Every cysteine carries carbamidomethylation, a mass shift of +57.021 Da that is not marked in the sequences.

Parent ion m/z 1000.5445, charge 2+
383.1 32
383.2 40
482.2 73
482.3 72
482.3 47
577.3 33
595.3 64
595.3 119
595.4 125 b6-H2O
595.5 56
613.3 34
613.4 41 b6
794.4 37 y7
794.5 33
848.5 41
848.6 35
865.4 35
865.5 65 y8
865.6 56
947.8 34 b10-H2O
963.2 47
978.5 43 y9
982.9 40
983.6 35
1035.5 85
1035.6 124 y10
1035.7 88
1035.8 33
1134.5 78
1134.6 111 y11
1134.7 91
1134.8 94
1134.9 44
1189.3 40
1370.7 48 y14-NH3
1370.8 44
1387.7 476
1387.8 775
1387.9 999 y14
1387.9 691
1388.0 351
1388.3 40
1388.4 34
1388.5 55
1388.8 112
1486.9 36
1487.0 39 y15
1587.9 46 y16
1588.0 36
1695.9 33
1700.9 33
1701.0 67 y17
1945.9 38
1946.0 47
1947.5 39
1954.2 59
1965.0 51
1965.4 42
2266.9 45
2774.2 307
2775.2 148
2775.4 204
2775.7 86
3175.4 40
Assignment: EAVITVPGVVGLANFSANNK, probability 0.90
PTMs: none | Chemical formula: C89H146N24O28 | Bonds covered: 9 of 19 | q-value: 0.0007 | Source protein: Asp23 family protein (TS59_0529, A0AAE2EIZ9) | Precursor neutral mass: 1999.074 Da | Stretches of unproven order: E1-V3, P7-V9, N14-K20

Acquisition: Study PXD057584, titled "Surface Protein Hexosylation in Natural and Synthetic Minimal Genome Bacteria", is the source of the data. Species listed for the study: Mycoplasmoides genitalium G37 and Mycoplasma mycoides subsp. capri str. GM12. Experimental condition: strain: JCVI-Syn3A; material: membrane-enriched cell fraction; genotype: synthetic minimal genome; medium: SP4 medium with 3 mg/mL maltose; time: stationary phase; extract: trypsin/Lys-C digest, C18 cleanup. Digestion of the proteins employed trypsin. The mass spectrometer used for acquisition was LTQ Orbitrap Velos Pro. The fragment scans are low resolution (about ±0.5 m/z).